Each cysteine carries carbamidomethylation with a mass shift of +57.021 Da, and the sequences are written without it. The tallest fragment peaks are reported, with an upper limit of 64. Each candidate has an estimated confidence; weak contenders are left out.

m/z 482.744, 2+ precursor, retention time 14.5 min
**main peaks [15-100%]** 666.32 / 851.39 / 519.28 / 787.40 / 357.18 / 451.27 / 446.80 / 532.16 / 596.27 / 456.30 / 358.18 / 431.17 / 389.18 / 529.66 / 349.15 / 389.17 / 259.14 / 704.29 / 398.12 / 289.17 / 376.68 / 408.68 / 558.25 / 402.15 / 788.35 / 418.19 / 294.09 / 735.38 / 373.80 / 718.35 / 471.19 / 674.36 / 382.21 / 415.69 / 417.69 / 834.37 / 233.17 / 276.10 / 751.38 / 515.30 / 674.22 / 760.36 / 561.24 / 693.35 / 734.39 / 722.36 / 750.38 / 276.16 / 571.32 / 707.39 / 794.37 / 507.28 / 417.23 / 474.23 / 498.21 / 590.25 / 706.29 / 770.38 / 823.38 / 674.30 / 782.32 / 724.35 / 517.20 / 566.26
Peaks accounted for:
* 382.21 = b4-CH4SO
* 389.18 = y7-NH3^2+
* 417.69 = y8-NH3^2+
* 474.23 = parent-NH3^2+
* 519.28 = y5
* 666.32 = y6
* 787.40 = y8-CH4SO
* 794.37 = y7
* 834.37 = y8-NH3
* 851.39 = y8
Candidate: LGQM[Oxidation]GDTVK
Assignment confidence: high, 99%
Not ruled out: none found
Modified residues: oxidation on M4
Molecular formula: C39H69N11O15S
Theoretical neutral mass: 963.4695 Da
Bonds covered: 4 of 8
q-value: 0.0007
From protein: Large ribosomal subunit protein bL9 (rplI, Q57ER5)
Position in protein: 12-20
Measured neutral mass: 963.473 Da

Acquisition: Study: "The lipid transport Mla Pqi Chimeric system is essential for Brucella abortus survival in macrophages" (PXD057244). This one is from Brucella abortus. Sample details: material: cell lysate; extract: Strep-tag affinity pull-down of MpcA (MagStrep XT beads). The digestion used trypsin. Acquired on timsTOF Pro.